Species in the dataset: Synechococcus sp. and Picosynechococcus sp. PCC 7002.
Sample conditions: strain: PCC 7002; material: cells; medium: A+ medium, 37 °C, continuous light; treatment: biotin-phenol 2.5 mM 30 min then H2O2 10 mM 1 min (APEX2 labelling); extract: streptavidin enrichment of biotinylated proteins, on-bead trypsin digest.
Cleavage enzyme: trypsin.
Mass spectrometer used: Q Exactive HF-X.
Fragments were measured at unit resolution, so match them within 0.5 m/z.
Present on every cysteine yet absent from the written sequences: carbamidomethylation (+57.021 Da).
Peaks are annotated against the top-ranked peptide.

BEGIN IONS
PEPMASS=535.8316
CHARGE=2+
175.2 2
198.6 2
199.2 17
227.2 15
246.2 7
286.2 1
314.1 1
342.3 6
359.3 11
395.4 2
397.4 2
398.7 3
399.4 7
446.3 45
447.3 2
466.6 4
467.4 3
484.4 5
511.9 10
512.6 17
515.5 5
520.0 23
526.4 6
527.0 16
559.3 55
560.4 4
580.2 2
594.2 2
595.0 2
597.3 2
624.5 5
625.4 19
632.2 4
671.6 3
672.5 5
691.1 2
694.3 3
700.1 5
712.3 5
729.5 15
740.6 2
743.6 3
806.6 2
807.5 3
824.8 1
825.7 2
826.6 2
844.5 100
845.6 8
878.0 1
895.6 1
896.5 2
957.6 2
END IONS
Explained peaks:
175.2	y1 +R
246.2	y2 +A
359.3	y3 +I
446.3	y4 +S
559.3	y5 +L
672.5	y6 +L
729.5	y7 +G
844.5	y8 +D
227.2	b2 +LI
399.4	b4 +DG
625.4	b6 +LL
807.5	b8-H2O
199.2	a2
484.4	a5
527.0	parent-H2O^2
447.3	y4 M+1
560.4	y5 M+1
845.6	y8 M+1
Putative peptide: LIDGLLSIAR
Confidence: 99%
Close rivals: n/a
PTMs: none
Molecular formula: C48H87N13O14
Monoisotopic mass: 1069.6495 Da
Mass error: -0.8 ppm
Bond coverage: 8 of 9
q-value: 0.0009
From protein: Glutamate-1-semialdehyde 2,1-aminomutase (hemL, B1XIT5)
Residues the ladder does not order: none